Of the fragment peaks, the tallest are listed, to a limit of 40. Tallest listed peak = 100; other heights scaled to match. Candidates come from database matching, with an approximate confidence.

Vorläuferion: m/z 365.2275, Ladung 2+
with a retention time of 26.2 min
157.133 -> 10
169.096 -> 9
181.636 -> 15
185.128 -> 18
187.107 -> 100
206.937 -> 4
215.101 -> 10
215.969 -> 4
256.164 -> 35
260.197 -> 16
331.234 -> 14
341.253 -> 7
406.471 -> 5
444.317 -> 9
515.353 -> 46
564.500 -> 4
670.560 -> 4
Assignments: 260.197 -> y2, 331.234 -> y3, 444.317 -> y4, 515.353 -> y5, 215.101 -> b2, 187.107 -> a2, 157.133 -> internal-AL-CO, 185.128 -> internal-AL, 256.164 -> internal-ALA
Ranked matches: {"DVALAIK": "99%"}
Mods: none | Chemical formula: C33H60N8O10 | Calculated monoisotopic mass: 728.4432 Da | Error: -3.8 ppm | Cleavages seen: 4 of 6 | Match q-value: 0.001 | Protein: Alpha-1,3/1,6-mannosyltransferase ALG2 (ALG2, P43636) | Protein's organism: Saccharomyces cerevisiae

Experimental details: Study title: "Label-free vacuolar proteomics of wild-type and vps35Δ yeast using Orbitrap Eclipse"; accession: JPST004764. Sample source (organism): Saccharomyces cerevisiae. Sample conditions: strain: BY4741; material: isolated vacuoles; genotype: vps35 deletion; time: stationary phase. Protein digestion was performed with trypsin. Measured on Orbitrap Eclipse (HCD).